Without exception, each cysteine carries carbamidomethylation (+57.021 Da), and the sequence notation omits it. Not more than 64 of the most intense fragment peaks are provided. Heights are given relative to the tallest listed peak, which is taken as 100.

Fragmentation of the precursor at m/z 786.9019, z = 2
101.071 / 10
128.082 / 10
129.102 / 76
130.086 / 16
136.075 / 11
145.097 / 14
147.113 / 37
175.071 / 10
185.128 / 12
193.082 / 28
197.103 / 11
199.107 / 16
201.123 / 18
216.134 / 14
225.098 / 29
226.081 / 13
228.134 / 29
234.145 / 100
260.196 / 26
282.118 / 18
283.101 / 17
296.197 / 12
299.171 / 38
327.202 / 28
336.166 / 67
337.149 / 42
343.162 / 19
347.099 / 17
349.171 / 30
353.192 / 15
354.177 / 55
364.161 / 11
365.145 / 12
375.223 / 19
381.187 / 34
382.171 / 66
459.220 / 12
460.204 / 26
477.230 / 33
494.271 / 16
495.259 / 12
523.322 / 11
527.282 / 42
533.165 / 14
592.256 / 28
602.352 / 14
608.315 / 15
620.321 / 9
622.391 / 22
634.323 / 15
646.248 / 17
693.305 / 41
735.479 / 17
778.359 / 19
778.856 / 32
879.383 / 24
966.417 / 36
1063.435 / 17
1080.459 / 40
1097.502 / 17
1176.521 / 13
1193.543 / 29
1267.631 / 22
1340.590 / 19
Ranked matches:
#1 PTKPVVIADCGEISS, 90%
Mods: only the fixed ones | Elemental formula: C67H113N17O24S | Mass error: +1.7 ppm | Share of listed intensity explained: 11% | Organism: Arabidopsis thaliana | Observed mass: 1571.789 Da
Annotation:
101.071 / 10 ?
128.082 / 10 ?
129.102 / 76 ?
130.086 / 16 ?
136.075 / 11 ?
145.097 / 14 ?
147.113 / 37 ?
175.071 / 10 y2-H2O
185.128 / 12 ?
193.082 / 28 y2
197.103 / 11 ?
199.107 / 16 b2
201.123 / 18 ?
216.134 / 14 ?
225.098 / 29 ?
226.081 / 13 ?
228.134 / 29 ?
234.145 / 100 ?
260.196 / 26 ?
282.118 / 18 ?
283.101 / 17 ?
296.197 / 12 ?
299.171 / 38 ?
327.202 / 28 b3
336.166 / 67 ?
337.149 / 42 ?
343.162 / 19 ?
347.099 / 17 ?
349.171 / 30 ?
353.192 / 15 ?
354.177 / 55 ?
364.161 / 11 ?
365.145 / 12 ?
375.223 / 19 ?
381.187 / 34 ?
382.171 / 66 ?
459.220 / 12 ?
460.204 / 26 ?
477.230 / 33 ?
494.271 / 16 ?
495.259 / 12 ?
523.322 / 11 b5
527.282 / 42 ?
533.165 / 14 ?
592.256 / 28 ?
602.352 / 14 ?
608.315 / 15 ?
620.321 / 9 ?
622.391 / 22 b6
634.323 / 15 b12++
646.248 / 17 ?
693.305 / 41 ?
735.479 / 17 b7
778.359 / 19 ?
778.856 / 32 ?
879.383 / 24 ?
966.417 / 36 ?
1063.435 / 17 ?
1080.459 / 40 ?
1097.502 / 17 ?
1176.521 / 13 ?
1193.543 / 29 ?
1267.631 / 22 b12
1340.590 / 19 ?

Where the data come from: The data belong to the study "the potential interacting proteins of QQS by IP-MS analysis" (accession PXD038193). The sample under study is from Arabidopsis thaliana. Sample conditions: material: anthers; time: flower stage 12-15; genotype: wild type; extract: anti-FLAG immunoprecipitation. Enzyme: trypsin. MS2 spectra: HCD, acquired on LTQ.